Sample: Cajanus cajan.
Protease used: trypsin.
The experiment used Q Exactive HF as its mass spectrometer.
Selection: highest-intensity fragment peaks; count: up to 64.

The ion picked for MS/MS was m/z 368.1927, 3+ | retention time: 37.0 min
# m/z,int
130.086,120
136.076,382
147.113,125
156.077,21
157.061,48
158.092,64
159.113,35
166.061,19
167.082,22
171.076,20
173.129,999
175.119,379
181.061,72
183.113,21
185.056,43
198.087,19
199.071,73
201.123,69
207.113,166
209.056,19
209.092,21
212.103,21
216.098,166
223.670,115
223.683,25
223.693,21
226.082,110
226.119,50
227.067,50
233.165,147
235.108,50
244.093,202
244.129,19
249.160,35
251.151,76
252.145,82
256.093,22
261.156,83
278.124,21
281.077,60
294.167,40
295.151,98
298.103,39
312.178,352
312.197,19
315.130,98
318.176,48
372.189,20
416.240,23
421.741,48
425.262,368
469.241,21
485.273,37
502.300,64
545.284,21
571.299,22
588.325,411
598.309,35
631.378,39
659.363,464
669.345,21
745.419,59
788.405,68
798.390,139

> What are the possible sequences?
SLNEAYIHR - 0.99

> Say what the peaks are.
175.119 is y1, 312.178 is y2, 425.262 is y3, 588.325 is y4, 659.363 is y5, 788.405 is y6, 201.123 is b2, 158.092 is y1-NH3, 294.167 is y2-H2O, 295.151 is y2-NH3, 571.299 is y4-NH3, 183.113 is b2-H2O, 173.129 is a2, 207.113 is internal AY-CO, 216.098 is internal NE-CO, 226.082 is internal NE-H2O, 235.108 is internal AY, 244.093 is internal NE, 251.151 is internal IH, 315.130 is internal NEA, 136.076 is imm(Y)

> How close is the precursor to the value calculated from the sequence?
The computed m/z is 368.1928; the error is therefore -0.4 ppm.

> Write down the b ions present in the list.
b2.

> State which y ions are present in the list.
y1, y2, y3, y4, y5 and y6.